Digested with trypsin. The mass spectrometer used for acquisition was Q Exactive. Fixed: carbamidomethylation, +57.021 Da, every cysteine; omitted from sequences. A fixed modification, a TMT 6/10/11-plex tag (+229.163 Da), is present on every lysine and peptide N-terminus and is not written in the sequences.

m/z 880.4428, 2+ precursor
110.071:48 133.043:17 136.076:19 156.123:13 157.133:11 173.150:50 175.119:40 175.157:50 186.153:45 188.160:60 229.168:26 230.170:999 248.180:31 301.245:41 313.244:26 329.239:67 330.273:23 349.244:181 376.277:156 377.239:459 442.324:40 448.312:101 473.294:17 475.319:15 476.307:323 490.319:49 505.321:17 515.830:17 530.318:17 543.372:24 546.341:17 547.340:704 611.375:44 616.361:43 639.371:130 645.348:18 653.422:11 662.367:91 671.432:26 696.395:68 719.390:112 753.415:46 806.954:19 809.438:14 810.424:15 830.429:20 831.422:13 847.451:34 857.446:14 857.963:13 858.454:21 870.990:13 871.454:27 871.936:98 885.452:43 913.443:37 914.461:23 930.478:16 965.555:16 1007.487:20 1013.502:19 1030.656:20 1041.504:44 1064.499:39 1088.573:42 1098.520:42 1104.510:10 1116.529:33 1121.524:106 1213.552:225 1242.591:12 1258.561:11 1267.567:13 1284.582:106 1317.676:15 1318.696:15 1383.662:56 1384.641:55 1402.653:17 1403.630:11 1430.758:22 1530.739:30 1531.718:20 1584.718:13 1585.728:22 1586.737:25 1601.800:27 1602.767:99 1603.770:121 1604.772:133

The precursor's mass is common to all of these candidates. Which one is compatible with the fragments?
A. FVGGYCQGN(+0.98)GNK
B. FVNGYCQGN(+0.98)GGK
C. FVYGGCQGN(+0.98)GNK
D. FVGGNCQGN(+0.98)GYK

C, FVYGGCQGN(+0.98)GNK.

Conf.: 0.99
Identified fragments: intact tag 230.17; y3 547.34; b1 377.24; b2 476.31; b9 1213.55; a1 349.24; y1 376.28; b3 639.37; y5 719.39; y9 1121.52; y10 1284.58; a2 448.31; prec-NH3++ 871.94; y4 662.37; b4 696.40; y11 1383.66; y2 490.32; b5 753.42; b7 1041.50; a3 611.38; a6 885.45; b8 1098.52; y8 1064.50; b6 913.44; y6 847.45; y7 1007.49; y6-NH3 830.43; a7 1013.50; imm(Y) 136.08; y4-NH3 645.35; y2-NH3 473.29; imm(C(cam)) 133.04; y3-NH3 530.32; y10-NH3 1267.57